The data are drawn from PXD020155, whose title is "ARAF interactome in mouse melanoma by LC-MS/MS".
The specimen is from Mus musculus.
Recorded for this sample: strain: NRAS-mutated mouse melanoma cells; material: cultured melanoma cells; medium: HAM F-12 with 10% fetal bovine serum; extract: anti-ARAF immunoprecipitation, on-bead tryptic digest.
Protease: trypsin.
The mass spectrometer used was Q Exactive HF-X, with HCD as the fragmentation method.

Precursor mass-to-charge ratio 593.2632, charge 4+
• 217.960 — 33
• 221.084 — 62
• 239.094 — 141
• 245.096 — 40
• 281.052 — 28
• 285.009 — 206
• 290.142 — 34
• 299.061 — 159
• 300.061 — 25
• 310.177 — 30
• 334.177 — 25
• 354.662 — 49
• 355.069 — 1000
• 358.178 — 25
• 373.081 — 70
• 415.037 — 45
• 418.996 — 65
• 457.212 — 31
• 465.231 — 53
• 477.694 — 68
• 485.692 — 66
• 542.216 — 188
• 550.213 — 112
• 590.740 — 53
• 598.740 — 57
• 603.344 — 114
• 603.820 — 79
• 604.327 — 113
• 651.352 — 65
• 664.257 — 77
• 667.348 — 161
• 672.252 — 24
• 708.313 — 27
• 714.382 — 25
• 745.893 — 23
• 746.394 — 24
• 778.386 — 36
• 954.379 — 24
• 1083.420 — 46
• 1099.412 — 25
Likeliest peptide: RNGHNEMDEPM[Oxidation]FTQPLM[Oxidation]YK
Estimated probability: 95%
Not ruled out: nothing close
Modified residues: oxidation on M11 and oxidation on M17; Theoretical neutral mass: 2369.0239 Da; Explained intensity: 30%; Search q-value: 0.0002; From protein: 2-oxoglutarate dehydrogenase complex component E1 (Ogdh, Q60597); Species: Mus musculus; Observed mass: 2369.024 Da
What each peak is:
mz,ion
310.18,y2
457.21,y3
667.35,y5
334.18,y5^2
465.23,b4
290.14,b5^2
708.31,b6
354.66,b6^2
954.38,b8
477.69,b8^2
1083.42,b9
542.22,b9^2
590.74,b10^2
664.26,b11^2
603.34,y5-CH4SO
778.39,y6-NH3
358.18,int(PLM[Oxidation])